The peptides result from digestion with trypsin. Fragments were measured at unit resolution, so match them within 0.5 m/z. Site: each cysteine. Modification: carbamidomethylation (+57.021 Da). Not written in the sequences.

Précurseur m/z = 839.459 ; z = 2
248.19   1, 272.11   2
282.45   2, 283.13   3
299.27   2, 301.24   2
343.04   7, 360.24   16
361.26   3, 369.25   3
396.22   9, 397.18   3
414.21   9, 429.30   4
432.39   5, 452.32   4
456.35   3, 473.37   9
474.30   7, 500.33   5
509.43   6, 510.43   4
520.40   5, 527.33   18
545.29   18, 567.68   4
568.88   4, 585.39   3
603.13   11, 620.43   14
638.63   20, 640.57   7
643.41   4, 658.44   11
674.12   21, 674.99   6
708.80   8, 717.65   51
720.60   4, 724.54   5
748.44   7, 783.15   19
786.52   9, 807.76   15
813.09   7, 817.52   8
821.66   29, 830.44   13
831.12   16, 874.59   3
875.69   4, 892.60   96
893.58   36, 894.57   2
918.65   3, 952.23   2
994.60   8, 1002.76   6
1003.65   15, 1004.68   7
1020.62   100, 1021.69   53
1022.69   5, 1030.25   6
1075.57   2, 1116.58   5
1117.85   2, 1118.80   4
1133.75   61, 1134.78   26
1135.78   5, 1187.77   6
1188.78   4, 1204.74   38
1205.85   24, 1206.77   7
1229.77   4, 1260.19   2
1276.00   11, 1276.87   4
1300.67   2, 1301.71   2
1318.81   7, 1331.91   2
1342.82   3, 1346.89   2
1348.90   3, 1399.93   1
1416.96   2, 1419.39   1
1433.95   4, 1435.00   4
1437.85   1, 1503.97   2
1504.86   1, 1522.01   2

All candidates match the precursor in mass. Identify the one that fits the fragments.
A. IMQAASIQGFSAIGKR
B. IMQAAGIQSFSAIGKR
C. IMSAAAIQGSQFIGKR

Answer: C
The b and y ions that match come to 9 for A, 10 for B and 24 for C.

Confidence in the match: near certain
Labelled peaks: y3 at 360.24; y3 isotope at 361.26; y4 at 473.37; b5 at 474.30; b6-H2O at 527.33; b6 at 545.29; y11^2 at 603.13; y5 at 620.43; y12^2 at 638.63; b7 at 658.44; y13^2 at 674.12; y14^2 at 717.65; y6 at 748.44; y15^2 at 783.15; b8 at 786.52; y7-H2O at 817.52; precursor-H2O^2 at 830.44; y8-H2O at 874.59; y8 at 892.60; y8 isotope at 893.58; y9-NH3 at 1003.65; y9-NH3 isotope at 1004.68; y9 at 1020.62; y9 isotope at 1021.69; y10-NH3 at 1116.58; y10 at 1133.75; y10 isotope at 1134.78; y11 at 1204.74; y11 isotope at 1205.85; b13-H2O at 1300.67; b13 at 1318.81; y13 at 1346.89; y14 at 1433.95; y14 isotope at 1435.00; b15 at 1503.97; b15 isotope at 1504.86